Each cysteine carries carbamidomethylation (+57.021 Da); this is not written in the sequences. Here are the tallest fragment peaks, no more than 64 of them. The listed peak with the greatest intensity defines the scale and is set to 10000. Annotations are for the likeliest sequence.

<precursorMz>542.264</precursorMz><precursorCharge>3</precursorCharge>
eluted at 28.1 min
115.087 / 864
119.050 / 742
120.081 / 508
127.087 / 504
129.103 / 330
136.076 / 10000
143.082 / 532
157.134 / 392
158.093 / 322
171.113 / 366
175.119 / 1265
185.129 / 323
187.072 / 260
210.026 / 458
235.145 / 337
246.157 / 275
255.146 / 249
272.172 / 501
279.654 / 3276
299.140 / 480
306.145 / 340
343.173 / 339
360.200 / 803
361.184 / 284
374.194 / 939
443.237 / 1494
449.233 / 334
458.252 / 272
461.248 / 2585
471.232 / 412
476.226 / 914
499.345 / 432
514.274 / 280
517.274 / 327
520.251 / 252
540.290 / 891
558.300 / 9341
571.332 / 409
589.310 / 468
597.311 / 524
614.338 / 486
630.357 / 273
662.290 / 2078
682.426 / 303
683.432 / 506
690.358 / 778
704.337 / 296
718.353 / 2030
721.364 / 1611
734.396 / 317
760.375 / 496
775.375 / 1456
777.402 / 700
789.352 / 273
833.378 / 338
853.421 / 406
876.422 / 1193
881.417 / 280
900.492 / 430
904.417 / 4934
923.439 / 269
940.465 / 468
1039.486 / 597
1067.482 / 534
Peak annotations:
y1 +R	175.119
y2 +A	246.157
y3 +N	360.200
y4 +T	461.248
y5 +P	558.300
y5^2	279.654
y6 +Y	721.364
y6^2	361.184
b2 +AD	187.072
b6	662.290
b7 +L	775.375
b8 +E	904.417
b9 +Y	1067.482
y1-NH3	158.093
y3-NH3	343.173
y4-H2O	443.237
y5-H2O	540.290
y6-NH3	704.337
y7-NH3	833.378
a3	306.145
a8	876.422
a9	1039.486
int DFRG	476.226
imm F	120.081
imm Y	136.076
Proposed peptide: ADFRGDLEYPTNAR
Conf.: 0.99
Modified residues: none; Formula: C70H105N21O24; Monoisotopic mass: 1623.7641 Da; Matched intensity: 71%; Cleavages seen: 9 of 13; From protein: Uncharacterized protein (NITINOP_2434, A0A0S4KW47); Precursor neutral mass: 1623.770 Da

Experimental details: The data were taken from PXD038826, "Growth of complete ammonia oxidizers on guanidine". Taxonomy: Candidatus Nitrospira inopinata. Cells lysed in urea/thiourea, reduced with DTT, alkylated with iodoacetamide, trypsin digested, desalted on C18 ZipTips; nanoLC-MS on Q Exactive HF, Orbitrap MS 350-1550 m/z at 120,000 resolution. Protease used: trypsin. Acquired on Q Exactive HF with HCD.